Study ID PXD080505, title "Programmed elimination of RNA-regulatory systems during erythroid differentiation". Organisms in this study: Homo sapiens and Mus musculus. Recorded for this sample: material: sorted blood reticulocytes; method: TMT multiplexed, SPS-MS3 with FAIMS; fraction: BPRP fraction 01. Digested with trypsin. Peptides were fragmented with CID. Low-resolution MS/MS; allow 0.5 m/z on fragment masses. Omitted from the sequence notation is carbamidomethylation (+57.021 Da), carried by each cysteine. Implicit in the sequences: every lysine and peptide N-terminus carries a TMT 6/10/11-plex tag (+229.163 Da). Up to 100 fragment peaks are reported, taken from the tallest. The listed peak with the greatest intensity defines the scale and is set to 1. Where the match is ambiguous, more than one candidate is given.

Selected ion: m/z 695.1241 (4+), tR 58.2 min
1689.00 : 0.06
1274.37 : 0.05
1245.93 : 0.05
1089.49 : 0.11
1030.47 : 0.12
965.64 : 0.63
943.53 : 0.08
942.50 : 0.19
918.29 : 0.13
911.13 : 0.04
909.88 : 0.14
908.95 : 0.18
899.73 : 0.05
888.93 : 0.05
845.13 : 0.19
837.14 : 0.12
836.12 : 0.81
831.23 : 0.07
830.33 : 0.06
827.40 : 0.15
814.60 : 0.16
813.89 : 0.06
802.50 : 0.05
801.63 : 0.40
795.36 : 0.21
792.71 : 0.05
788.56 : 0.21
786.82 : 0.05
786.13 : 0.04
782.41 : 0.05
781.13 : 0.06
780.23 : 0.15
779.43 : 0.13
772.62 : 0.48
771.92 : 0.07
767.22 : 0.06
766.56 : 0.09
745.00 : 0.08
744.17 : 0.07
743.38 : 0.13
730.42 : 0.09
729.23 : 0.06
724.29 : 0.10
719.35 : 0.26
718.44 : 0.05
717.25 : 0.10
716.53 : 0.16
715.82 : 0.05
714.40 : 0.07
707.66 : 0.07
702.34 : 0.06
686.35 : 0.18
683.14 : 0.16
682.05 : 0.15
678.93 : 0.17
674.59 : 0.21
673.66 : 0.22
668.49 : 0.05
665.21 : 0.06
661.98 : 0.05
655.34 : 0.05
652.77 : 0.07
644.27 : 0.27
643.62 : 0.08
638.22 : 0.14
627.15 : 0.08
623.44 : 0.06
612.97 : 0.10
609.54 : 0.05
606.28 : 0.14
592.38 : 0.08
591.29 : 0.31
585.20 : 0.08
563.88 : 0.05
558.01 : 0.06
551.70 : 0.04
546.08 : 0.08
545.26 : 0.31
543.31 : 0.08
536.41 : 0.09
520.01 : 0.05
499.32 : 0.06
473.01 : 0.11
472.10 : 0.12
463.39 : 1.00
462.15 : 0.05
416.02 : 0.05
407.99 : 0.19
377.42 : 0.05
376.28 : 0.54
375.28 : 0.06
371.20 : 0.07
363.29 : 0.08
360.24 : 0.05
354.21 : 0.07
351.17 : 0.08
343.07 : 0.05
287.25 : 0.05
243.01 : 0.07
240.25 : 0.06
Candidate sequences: {"EALSLAQM(ox)QEQTLQLEQQSK": "confident"}
Calculated mass: 2776.4683 Da
Matched intensity: 48%
Bonds covered: 12 of 19
Protein: ATPase family AAA domain-containing protein 3A (Atad3a, Q925I1)
Taxon: Mus musculus
Measured neutral mass: 2776.467 Da
Labelled peaks:
- y2, 463.39
- b13-H2O^2 or y12-H2O^2, 836.12
- b15^2, 965.64
- y1, 376.28
- y7^2 or b8^2, 545.26
- y3, 591.29
- y4, 719.35
- b10^2, 673.66
- b12^2, 788.56
- b6^2, 407.99
- b7, 942.50
- y12^2 or b13^2, 845.13
- b14^2, 908.95
- b6, 814.60
- y10^2, 716.53
- b12-H2O^2, 779.43
- b5, 743.38
- y13^2, 918.29
- b16^2, 1030.47
- y7 or b8, 1089.49
- y3 iso1, 592.38
- b3, 543.31
- y4-NH3, 702.34
- y1 iso1, 377.42
- y4^2, 360.24